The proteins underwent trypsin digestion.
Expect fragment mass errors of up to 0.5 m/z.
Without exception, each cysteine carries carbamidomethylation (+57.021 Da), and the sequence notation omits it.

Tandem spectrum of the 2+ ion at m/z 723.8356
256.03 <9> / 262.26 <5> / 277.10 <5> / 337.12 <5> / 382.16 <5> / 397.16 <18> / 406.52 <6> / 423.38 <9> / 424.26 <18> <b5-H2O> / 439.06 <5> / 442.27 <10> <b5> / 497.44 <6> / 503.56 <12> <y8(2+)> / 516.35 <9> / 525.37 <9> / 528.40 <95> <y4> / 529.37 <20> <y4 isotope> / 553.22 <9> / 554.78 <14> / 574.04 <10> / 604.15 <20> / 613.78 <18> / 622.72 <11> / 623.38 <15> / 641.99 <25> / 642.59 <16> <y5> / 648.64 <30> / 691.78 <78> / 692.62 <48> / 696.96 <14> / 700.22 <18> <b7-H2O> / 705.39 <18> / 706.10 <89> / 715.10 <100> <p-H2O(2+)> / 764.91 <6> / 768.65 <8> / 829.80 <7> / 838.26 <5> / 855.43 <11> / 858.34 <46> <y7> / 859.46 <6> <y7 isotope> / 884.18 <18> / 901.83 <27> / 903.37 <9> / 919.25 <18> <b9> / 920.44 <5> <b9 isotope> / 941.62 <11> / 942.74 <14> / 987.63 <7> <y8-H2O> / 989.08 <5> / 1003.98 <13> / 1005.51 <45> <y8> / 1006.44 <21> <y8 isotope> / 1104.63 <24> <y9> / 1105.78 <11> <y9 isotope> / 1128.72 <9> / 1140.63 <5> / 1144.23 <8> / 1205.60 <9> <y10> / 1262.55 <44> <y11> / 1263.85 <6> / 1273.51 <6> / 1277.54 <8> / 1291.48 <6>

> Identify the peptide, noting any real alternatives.
SPGTVM[Oxidation]ESNPQQR, 99%

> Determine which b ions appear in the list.
b5 and b9.

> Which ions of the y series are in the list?
y4, y5, y7, y8, y9, y10 and y11.